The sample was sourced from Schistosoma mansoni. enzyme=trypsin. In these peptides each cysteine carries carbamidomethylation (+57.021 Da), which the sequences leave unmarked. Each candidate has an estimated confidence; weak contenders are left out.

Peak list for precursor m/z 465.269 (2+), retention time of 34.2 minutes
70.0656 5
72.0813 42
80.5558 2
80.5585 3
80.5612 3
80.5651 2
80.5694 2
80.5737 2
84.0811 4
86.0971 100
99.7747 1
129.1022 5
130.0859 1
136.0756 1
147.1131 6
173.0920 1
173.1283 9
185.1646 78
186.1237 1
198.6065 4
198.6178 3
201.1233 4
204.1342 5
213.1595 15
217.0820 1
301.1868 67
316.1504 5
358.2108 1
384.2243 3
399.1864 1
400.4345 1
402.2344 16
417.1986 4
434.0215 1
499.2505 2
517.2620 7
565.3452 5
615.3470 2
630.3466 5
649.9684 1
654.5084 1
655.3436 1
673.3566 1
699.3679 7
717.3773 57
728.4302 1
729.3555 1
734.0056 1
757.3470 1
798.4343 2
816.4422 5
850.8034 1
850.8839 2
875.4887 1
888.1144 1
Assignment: LVSLDTPGK
Reliability: 0.99
Other contenders: none found
Explained intensity: 90%
Bonds covered: 8 of 8
Source protein: Glyoxalase domain-containing protein 4 (A0A3Q0KBH1)
Precursor neutral mass: 928.523 Da
Residues whose order the peaks leave open: none
Fragment annotation: immonium P (70.0656), immonium V (72.0813), immonium K-NH3 (84.0811), immonium L/I (86.0971), y1-H2O (129.1022), y1-NH3 (130.0859), y1 (147.1131), internal-SL-CO (173.1283), a2 (185.1646), y2-H2O (186.1237), internal-SL (201.1233), y2 (204.1342), b2 (213.1595), internal-DT (217.0820), y3 (301.1868), internal-SLD (316.1504), y4-H2O (384.2243), y4 (402.2344), internal-SLDT (417.1986), y5-H2O (499.2505), y5 (517.2620), y6 (630.3466), y7-H2O (699.3679), y7 (717.3773), y8-H2O (798.4343), y8 (816.4422)